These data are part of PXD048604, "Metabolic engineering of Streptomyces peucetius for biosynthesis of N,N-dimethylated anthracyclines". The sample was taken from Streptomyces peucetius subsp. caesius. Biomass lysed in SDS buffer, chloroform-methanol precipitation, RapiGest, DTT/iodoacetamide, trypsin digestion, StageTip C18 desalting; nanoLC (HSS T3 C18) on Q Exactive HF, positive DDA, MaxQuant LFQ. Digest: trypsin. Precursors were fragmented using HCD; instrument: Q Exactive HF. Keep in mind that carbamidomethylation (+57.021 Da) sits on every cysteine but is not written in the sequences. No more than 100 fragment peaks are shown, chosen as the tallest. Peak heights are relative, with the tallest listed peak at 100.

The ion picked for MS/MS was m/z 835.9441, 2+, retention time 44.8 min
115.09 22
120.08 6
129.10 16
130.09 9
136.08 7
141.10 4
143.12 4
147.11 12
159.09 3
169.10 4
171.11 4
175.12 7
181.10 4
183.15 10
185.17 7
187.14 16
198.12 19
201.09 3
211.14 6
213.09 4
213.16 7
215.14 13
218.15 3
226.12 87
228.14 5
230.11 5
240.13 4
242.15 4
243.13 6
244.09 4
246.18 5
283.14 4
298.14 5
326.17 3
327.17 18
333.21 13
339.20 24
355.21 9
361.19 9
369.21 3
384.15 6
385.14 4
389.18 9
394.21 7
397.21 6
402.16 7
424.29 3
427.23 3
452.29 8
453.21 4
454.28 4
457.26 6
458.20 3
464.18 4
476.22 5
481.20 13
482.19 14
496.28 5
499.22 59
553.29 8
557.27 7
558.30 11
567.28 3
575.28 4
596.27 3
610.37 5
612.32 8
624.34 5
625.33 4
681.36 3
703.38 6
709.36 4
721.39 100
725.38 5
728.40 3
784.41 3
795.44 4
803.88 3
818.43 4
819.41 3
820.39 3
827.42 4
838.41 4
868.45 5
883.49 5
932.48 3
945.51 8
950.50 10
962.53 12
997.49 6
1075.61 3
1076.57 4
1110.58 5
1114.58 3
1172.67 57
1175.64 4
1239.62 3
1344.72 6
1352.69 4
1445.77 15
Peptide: PQTGDPIQIPAGYSVK 0.99
Mods: none | Calculated monoisotopic mass: 1669.8675 Da | Precursor mass error: +3.7 ppm | Matched intensity: 67% | Bonds covered: 12 of 15 | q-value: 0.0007 | Neutral mass: 1669.874 Da | Specificity: one end was not made by the enzyme | Order not shown by the fragments: P1-Q2, G4-D5, Q8-I9
Labelled peaks: {"y(1)-H2O": 129.10, "y(1)-NH3": 130.09, "imm(Y)": 136.08, "internal-PA-CO": 141.10, "y(1)": 147.11, "internal-PA": 169.10, "internal-PI-CO": 183.15, "a(2)": 198.12, "internal-PI": 211.14, "internal-DP": 213.09, "b(2)": 226.12, "internal-QT": 230.11, "internal-IQ": 242.15, "y(2)": 246.18, "internal-DPI": 326.17, "b(3)": 327.17, "y(3)": 333.21, "internal-PIQ": 339.20, "internal-PAGY": 389.18, "internal-QTGD": 402.16, "internal-PIQI": 452.29, "internal-PAGYS": 476.22, "b(5)-H2O": 481.20, "b(5)-NH3": 482.19, "y(4)": 496.28, "b(5)": 499.22, "y(5)": 553.29, "internal-PAGYSV": 575.28, "b(6)": 596.27, "y(6)": 624.34, "a(7)": 681.36, "y(7)-H2O": 703.38, "b(7)": 709.36, "y(7)": 721.39, "b(8)-H2O": 819.41, "precursor-NH3++": 827.42, "b(9)-H2O": 932.48, "y(9)-NH3": 945.51, "b(9)": 950.50, "y(9)": 962.53, "y(10)": 1075.61, "y(11)": 1172.67, "y(13)": 1344.72, "y(14)": 1445.77}